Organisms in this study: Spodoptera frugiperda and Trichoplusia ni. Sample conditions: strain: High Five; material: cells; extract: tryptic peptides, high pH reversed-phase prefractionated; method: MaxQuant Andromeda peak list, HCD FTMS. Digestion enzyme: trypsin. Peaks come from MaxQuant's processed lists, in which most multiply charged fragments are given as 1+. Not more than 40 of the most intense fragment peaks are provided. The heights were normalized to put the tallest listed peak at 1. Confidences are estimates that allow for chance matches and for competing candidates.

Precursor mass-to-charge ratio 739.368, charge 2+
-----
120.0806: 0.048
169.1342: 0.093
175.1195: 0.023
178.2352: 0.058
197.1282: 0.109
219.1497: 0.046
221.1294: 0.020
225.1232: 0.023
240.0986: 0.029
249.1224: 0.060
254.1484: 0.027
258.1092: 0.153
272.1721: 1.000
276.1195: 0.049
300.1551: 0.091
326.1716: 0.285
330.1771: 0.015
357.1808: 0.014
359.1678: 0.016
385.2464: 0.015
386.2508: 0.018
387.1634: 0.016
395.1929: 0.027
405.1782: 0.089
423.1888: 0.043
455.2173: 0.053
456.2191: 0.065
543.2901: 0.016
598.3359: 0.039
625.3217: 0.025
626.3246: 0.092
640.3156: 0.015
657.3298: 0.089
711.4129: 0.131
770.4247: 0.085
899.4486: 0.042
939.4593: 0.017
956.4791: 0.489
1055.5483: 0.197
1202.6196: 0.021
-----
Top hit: SSTFVGEINGVDPR - very high, 99%
Calculated mass: 1476.7209 Da
Species: Trichoplusia ni
Measured neutral mass: 1476.721 Da
Fragment annotation: 120.08 (immonium F), 175.12 (y1), 221.13 (internal-TF-CO), 249.12 (internal-TF), 258.11 (b3-H2O), 272.17 (y2), 276.12 (b3), 300.16 (internal-GEI), 395.19 (a4), 405.18 (b4-H2O), 423.19 (b4), 543.29 (y5), 657.33 (y6), 770.42 (y7), 939.46 (y9-NH3), 956.48 (y9), 1055.55 (y10), 1202.62 (y11)